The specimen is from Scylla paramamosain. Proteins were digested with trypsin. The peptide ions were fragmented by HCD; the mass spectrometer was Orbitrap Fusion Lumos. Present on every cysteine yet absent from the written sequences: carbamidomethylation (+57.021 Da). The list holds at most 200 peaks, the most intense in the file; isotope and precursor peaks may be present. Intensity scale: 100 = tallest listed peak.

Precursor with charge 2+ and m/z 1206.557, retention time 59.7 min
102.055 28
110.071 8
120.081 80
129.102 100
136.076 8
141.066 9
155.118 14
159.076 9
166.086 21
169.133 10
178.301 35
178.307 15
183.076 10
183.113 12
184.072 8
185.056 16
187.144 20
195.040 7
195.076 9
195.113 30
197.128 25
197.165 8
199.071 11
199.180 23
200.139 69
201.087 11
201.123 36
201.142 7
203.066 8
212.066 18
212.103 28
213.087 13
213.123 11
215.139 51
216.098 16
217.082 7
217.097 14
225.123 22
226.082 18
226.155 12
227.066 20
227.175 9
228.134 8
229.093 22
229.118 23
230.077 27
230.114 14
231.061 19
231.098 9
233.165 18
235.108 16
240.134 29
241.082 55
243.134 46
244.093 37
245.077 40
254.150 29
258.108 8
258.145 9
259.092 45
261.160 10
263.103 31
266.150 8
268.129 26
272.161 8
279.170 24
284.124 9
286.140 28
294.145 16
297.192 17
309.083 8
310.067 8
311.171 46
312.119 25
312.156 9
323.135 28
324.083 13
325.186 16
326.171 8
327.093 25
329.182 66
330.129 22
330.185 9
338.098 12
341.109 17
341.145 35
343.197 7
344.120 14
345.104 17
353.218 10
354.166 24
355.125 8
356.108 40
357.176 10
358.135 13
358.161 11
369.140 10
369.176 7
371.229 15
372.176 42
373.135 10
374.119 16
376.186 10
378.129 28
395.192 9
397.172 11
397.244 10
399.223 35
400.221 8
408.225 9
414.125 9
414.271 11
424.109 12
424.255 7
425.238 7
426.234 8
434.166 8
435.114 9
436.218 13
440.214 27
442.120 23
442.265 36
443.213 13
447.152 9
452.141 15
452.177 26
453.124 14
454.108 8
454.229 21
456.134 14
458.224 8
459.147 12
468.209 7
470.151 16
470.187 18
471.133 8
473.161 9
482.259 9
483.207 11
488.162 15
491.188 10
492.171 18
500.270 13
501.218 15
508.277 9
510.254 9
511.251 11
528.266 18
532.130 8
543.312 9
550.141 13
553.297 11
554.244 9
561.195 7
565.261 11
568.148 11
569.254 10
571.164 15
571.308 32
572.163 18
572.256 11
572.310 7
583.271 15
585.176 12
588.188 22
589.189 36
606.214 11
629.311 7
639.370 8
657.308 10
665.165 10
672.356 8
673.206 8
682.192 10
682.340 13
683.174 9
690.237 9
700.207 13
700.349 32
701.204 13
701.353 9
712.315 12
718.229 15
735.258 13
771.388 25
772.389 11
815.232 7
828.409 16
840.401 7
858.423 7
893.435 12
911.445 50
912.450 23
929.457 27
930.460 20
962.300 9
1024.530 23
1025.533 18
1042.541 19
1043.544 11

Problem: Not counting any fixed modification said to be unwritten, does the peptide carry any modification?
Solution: Modifications to report: none.

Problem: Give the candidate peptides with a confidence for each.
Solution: AKELEEAGTIFDDNNEEDLLF
Assignment confidence: confident, 99%

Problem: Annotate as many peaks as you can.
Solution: 102.055 = immonium E, 120.081 = immonium F, 166.086 = y1, 183.113 = b2-NH3, 200.139 = b2, 201.142 = b2 isotope, 212.103 = internal AGT-H2O, 230.114 = internal AGT, 254.150 = internal GTI-H2O, 258.108 = internal EAG, 261.160 = y2-H2O, 272.161 = internal GTI, 279.170 = y2, 311.171 = b3-H2O, 312.119 = internal EEA-H2O, 312.156 = b3-NH3, 329.182 = b3, 330.129 = internal EEA, 330.185 = b3 isotope, 343.197 = internal AGTI, 344.120 = internal DNN, 345.104 = internal DDN, 353.218 = internal KEL-H2O, 354.166 = internal ELE-H2O, 355.125 = internal NEE-H2O, 356.108 = internal EED-H2O, 358.135 = internal NNE, 358.161 = internal EDL, 371.229 = internal KEL, 372.176 = internal ELE, 373.135 = internal NEE, 374.119 = internal EED, 376.186 = internal IFD, 378.129 = internal FDD, 414.271 = a4, 424.255 = b4-H2O, 425.238 = b4-NH3, 442.265 = b4, 443.213 = internal LEEA, 459.147 = internal DDNN, 473.161 = internal DNNE, 488.162 = internal NEED, 492.171 = internal FDDN, 500.270 = internal KELE, 501.218 = internal ELEE, 543.312 = a5, 553.297 = b5-H2O, 571.308 = b5, 572.310 = b5 isotope, 672.356 = a6, 682.340 = b6-H2O, 700.349 = b6, 701.353 = b6 isotope, 771.388 = b7, 772.389 = b7 isotope, 828.409 = b8, 911.445 = b9-H2O, 912.450 = b9-H2O isotope, 929.457 = b9, 930.460 = b9 isotope, 1024.530 = b10-H2O, 1025.533 = b10-H2O isotope, 1042.541 = b10, 1043.544 = b10 isotope